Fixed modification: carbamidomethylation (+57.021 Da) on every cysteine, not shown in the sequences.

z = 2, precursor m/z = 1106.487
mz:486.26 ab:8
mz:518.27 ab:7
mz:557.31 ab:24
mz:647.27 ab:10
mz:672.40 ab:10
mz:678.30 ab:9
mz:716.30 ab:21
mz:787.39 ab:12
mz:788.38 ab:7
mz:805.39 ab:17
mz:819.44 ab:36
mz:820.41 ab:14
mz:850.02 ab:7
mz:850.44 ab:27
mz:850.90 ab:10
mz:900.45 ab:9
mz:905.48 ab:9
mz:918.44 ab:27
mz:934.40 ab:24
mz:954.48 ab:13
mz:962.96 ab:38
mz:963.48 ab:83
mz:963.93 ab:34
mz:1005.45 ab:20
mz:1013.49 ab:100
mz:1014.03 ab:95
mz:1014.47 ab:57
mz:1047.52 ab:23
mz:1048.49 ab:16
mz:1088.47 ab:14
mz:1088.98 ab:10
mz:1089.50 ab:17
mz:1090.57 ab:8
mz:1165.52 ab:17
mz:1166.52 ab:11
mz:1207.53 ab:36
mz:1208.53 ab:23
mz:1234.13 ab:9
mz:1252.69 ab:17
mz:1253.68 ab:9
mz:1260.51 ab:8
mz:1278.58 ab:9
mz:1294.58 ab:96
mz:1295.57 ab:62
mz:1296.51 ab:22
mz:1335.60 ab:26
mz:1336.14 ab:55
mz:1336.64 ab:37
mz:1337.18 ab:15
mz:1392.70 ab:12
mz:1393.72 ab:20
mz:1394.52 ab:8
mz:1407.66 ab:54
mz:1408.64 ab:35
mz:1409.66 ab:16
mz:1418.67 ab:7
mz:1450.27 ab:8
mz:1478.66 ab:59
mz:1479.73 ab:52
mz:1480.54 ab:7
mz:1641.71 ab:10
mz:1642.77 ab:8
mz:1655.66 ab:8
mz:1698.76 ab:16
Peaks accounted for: y18^2+ 1013.49, y11 1294.58, y11 M+1 1295.57, y13 1478.66, y12 1407.66, y13 M+1 1479.73, y17^2+ 962.96, y10 1207.53, y7 819.44, y12 M+1 1408.64, b9 918.44, y5 557.31, y8 934.40, y9 1047.52, y10 M+1 1208.53, b7-H2O 716.30, b10 1005.45, b13 1393.72, b8 805.39, b11 1165.52, y15 1698.76, y9 M+1 1048.49, y7 M+1 820.41, b8-H2O 787.39, b11 M+1 1166.52, y6 672.40, y14 1641.71, b9-H2O 900.45, b12 1278.58, y16-H2O^2+ 905.48, b15 1655.66, b12-H2O 1260.51, y14 M+1 1642.77, b8-H2O M+1 788.38, y15^2+ 850.02
Peptide candidates:
1. ADTPEGYALSCLDFDAMAHK | firm, 99%
Chemical formula: C95H142N24O33S2
Calculated monoisotopic mass: 2210.9613 Da
Matched intensity: 59%
Cleavages seen: 13 of 19
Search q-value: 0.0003
Precursor neutral mass: 2210.959 Da
Stretches of unproven order: A1-D2, P4-E5, A16-K20

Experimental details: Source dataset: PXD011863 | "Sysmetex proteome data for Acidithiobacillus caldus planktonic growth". Source organism: Acidithiobacillus caldus. The sample: material: planktonic cells. The proteins were cleaved with trypsin. Run on LTQ Orbitrap Elite. Expect fragment mass errors of up to 0.5 m/z.